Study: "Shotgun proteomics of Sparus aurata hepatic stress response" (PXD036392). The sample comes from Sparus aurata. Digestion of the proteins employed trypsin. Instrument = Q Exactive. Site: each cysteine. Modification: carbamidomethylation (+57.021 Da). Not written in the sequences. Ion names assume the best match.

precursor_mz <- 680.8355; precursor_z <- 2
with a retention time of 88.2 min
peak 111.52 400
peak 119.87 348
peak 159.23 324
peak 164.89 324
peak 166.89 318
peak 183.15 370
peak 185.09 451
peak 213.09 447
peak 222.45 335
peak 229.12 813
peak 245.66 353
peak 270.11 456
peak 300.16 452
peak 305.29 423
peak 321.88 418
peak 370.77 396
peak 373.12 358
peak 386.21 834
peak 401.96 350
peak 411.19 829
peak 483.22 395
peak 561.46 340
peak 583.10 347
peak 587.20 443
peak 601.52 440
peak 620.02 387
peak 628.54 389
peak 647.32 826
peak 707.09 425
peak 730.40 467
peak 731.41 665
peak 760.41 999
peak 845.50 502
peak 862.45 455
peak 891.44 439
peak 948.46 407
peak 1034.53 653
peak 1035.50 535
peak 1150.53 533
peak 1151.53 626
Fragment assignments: 760.41: y6, 386.21: y3, 647.32: y5, 1151.53: y10 isotope, 1035.50: y9, 1150.53: y10, 270.11: int(PDG), 891.44: y7, 183.15: a2
Peptide call: LPDGSMINFPNR, 99%
Molecular formula: C59H93N17O18S | Theoretical neutral mass: 1359.6605 Da | Mass error: -3.0 ppm | Intensity explained: 29% | Bond coverage: 6 of 11